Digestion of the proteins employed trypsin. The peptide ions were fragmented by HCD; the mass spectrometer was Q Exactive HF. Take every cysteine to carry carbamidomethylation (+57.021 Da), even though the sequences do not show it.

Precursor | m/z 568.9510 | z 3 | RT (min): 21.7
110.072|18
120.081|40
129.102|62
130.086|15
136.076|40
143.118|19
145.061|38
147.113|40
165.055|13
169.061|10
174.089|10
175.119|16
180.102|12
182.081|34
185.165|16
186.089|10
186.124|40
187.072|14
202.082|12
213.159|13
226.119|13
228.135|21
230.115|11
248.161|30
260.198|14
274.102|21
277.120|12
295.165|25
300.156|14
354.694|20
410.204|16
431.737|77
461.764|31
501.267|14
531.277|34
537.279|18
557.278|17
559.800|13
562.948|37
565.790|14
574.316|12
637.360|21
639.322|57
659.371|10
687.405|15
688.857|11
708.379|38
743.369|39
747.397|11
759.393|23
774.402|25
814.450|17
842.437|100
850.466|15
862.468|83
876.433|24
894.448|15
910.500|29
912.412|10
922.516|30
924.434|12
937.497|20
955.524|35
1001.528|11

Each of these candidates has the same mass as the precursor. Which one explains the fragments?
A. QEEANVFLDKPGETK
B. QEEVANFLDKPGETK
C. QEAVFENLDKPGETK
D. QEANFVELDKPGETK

C, which is QEAVFENLDKPGETK.

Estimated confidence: high, 99%
Fragment assignments:
- 129.102: y1-18
- 639.322: y11^2
- 120.081: immonium F
- 147.113: y1
- 562.948: parent-18^3
- 531.277: y5
- 248.161: y2
- 774.402: y7
- 410.204: b4-18
- 130.086: y1-17
- 501.267: y9^2
- 300.156: internal EAV
- 565.790: y10^2
- 180.102: y3-18^2
- 1001.528: y9
- 230.115: a2
- 688.857: y12^2
- 659.371: y6
Further peaks fit a co-eluting peptide: NSSYLEAINK, charge 2, m/z 569.79; its peaks: b2 202.082, y5 574.316, y6 687.405, y7 850.466, y8 937.497